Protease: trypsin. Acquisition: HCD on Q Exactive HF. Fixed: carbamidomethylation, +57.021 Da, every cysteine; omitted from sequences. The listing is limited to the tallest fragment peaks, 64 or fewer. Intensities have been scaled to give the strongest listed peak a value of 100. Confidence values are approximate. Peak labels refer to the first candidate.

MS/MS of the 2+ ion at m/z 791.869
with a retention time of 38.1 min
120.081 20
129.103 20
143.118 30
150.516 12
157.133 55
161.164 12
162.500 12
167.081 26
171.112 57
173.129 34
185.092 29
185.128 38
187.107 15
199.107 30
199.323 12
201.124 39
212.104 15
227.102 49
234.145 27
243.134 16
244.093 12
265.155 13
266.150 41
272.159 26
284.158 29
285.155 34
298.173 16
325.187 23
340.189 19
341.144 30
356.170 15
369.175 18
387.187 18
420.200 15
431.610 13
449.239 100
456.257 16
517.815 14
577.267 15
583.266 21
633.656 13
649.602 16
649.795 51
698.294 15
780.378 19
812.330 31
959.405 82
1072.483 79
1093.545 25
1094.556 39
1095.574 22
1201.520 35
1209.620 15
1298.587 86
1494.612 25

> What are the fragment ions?
420.200 (y3+) | 583.266 (y4+) | 698.294 (y5+) | 812.330 (y6+) | 959.405 (y7+) | 1072.483 (y8+) | 1201.520 (y9+) | 1298.587 (y10+) | 649.795 (y10++) | 171.112 (b2+) | 285.155 (b3+) | 143.118 (a2+) | 340.189 (int PEL) | 341.144 (int NPE) | 120.081 (F immonium)

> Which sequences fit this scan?
VANPELFNDYNMR, confident

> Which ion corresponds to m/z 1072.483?
mz=1072.483; ion=y8+; description=the last 8 residues (LFNDYNMR), charge 1+

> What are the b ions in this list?
b2 and b3.

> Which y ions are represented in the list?
y3, y4, y5, y6, y7, y8, y9 and y10.

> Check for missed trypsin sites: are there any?
Missed cleavages: none.